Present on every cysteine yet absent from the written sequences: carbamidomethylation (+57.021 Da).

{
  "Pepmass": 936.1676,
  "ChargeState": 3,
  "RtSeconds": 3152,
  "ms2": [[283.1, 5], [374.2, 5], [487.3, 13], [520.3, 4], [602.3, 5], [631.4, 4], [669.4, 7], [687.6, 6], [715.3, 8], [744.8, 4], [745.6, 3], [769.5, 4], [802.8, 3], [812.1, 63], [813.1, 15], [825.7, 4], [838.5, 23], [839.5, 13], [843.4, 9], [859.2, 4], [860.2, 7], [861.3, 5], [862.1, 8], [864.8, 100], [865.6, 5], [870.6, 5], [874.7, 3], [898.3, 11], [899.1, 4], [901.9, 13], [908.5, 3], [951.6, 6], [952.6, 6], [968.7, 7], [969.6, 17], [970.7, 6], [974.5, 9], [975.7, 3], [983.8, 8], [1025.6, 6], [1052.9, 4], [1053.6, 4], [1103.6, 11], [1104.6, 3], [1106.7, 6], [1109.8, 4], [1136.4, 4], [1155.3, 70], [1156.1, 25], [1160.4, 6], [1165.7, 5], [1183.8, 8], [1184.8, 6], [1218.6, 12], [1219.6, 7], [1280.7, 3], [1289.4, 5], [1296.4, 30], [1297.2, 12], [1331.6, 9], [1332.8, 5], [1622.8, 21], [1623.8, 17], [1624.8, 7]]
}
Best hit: ITPGKPYILTVPGHLDEMQLDIQAR as its M+1 isotope [75%] / something else [25%]
Measured neutral mass: 2805.481 Da (M+1 peak)
Peak assignments: y23(3+) at 864.8, y20(2+) at 1155.3, y14(2+) at 812.1, y23(2+) at 1296.4, y14 at 1622.8, y14 M+1 at 1623.8, y4 at 487.3, y10 at 1218.6, y24(3+) at 898.3, y9 at 1103.6, y11 at 1331.6, y7 at 843.4, y8 at 974.5, b9 at 983.8, b11 at 1183.8, y6 at 715.3, y17(2+) at 968.7, b13(2+) at 669.4, y10 M+1 at 1219.6, b11 M+1 at 1184.8, y19(2+) at 1106.7, b21(2+) at 1160.4, b8 at 870.6, y11 M+1 at 1332.8, b11-H2O at 1165.7, y5 at 602.3, y3 at 374.2, y8 M+1 at 975.7, y9 M+1 at 1104.6

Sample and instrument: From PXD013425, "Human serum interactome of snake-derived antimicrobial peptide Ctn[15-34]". Sample source (organism): Homo sapiens. The proteins had been digested by trypsin. The instrument in this experiment was LTQ Orbitrap Velos; ions were fragmented by CID. MS2 resolution: low (0.5 m/z tolerance).